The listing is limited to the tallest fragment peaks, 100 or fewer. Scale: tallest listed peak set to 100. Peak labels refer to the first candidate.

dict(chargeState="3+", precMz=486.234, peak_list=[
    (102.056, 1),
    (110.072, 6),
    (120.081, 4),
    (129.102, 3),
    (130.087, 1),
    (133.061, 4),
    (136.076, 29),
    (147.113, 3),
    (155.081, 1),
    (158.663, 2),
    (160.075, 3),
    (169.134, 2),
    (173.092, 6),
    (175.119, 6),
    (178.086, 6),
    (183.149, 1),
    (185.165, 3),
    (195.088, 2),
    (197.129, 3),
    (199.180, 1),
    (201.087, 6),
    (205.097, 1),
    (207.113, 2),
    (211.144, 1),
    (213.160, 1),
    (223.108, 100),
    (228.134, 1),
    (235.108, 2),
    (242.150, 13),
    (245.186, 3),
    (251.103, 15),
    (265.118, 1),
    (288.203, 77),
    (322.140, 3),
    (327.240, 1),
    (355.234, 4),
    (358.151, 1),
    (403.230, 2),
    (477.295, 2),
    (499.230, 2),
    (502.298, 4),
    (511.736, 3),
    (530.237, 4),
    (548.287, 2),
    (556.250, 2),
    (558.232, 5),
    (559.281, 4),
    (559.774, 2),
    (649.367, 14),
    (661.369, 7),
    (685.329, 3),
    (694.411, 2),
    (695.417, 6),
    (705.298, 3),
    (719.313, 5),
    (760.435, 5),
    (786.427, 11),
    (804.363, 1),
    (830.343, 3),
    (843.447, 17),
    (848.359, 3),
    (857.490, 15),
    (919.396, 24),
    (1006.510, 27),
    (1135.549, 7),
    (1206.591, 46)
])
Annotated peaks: 223.108 a2, 288.203 y2, 1206.591 y10, 136.076 immonium Y, 1006.510 y8, 843.447 y7, 251.103 b2, 649.367 y5, 786.427 y6, 1135.549 y9, 201.087 internal-AE, 110.072 immonium H, 173.092 internal-AE-CO, 175.119 y1, 120.081 immonium F, 502.298 y4, 685.329 y11^2+, 322.140 b3, 499.230 internal-HFVD, 235.108 internal-YA, 403.230 y3, 207.113 internal-YA-CO, 195.088 internal-GH, 102.056 immonium E, 358.151 internal-YGH
Matches:
  SYAEYGHFVDIR, very strong
Chemical formula: C67H93N17O20; Cleavages seen: 11 of 11; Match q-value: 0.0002; Protein: Transcription initiation factor TFIID subunit 2 (TAF2, Q6P1X5); Location: 876-887; Taxon: Homo sapiens; Observed mass: 1455.680 Da

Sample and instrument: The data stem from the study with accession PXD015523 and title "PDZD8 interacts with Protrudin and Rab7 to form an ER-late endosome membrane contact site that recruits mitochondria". Organism: Homo sapiens. Recorded for this sample: strain: HCT116; material: cells; treatment: DSP crosslinking; extract: immunoprecipitation, on-bead tryptic digest. The proteins underwent trypsin digestion. MS/MS acquired on Q Exactive Plus. Charge deconvolution was applied to those fragments whose charge was readable.